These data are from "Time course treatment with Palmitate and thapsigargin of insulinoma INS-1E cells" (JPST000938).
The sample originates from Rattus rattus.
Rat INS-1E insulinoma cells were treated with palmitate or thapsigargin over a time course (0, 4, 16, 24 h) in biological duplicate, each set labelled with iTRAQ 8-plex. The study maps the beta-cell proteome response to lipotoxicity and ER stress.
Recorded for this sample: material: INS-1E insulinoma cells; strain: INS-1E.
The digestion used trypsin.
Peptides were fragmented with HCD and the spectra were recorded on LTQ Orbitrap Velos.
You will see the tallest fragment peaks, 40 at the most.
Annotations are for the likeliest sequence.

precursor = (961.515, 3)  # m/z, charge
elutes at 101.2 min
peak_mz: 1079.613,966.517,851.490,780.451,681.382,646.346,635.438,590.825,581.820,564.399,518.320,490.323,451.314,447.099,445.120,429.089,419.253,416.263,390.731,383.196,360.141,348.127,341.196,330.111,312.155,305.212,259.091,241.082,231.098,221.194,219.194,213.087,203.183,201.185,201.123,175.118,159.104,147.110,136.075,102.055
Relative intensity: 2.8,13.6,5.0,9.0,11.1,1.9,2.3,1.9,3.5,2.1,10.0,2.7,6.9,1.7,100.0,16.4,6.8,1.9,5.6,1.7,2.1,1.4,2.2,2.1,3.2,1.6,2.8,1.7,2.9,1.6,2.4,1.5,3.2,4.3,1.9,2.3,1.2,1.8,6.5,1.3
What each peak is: 451.314 [y(1)+ +K[+304.2054]]; 564.399 [y(2)+ +L]; 635.438 [y(3)+ +A]; 419.253 [b(1)+ +[+304.2054]-N]; 518.320 [b(2)+ +V]; 681.382 [b(3)+ +Y]; 780.451 [b(4)+ +V]; 851.490 [b(5)+ +A]; 966.517 [b(6)+ +D]; 1079.613 [b(7)+ +L]; 490.323 [a(2)+]; 360.141 [internal TEE]; 102.055 [immonium E]; 136.075 [immonium Y]; 305.212 [cleaved tag]
Best candidate: [+304.2054]-NVYVADLTEEVVYTAEM[+15.9949]ALK[+304.2054]
Probability: 99%
Calculated monoisotopic mass: 2881.5244 Da
Matched intensity: 33%
Bonds covered: 10 of 19
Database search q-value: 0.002
Precursor neutral mass: 2881.523 Da
Residues whose order the peaks leave open: T8-M17